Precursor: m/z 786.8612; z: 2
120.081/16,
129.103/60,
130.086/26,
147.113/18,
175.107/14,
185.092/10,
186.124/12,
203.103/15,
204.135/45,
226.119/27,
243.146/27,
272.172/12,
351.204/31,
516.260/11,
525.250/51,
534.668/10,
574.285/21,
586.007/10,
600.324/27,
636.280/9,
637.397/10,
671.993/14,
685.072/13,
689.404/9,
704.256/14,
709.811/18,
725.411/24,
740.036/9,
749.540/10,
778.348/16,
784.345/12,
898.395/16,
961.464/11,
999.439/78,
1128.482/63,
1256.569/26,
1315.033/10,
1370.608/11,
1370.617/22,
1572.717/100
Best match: TTNKETNMQC(+71.04)FGK
Certainty: fairly confident
Runners-up: none
Elemental formula: C64H105N19O23S2; Calculated mass: 1571.7072 Da; Precursor error: +0.4 ppm; Share of listed intensity explained: 73%; Taxon: Trypanosoma brucei; Precursor neutral mass: 1571.708 Da
Peak identities: immonium F at 120.081 | y1-H2O at 129.103 | y1-NH3 at 130.086 | y1 at 147.113 | a2 at 175.107 | b2-H2O at 185.092 | y2-H2O at 186.124 | b2 at 203.103 | y2 at 204.135 | NK internal at 243.146 | y3 at 351.204 | y4 at 525.250 | b5 at 574.285 | y5-NH3 at 636.280 | prec-NH3++ at 778.348 | y6 at 784.345 | y7 at 898.395 | y8 at 999.439 | y9 at 1128.482 | y10 at 1256.569 | y11 at 1370.617 | prec at 1572.717

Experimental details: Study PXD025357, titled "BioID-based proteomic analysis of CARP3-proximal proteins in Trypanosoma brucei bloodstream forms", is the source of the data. organism=Trypanosoma brucei. Sample details: material: cells; time: bloodstream form. The peptides result from digestion with trypsin. Data acquired on Q Exactive. These are deconvoluted peaks, so an ion of higher charge, the precursor included, can appear at its 1+ m/z.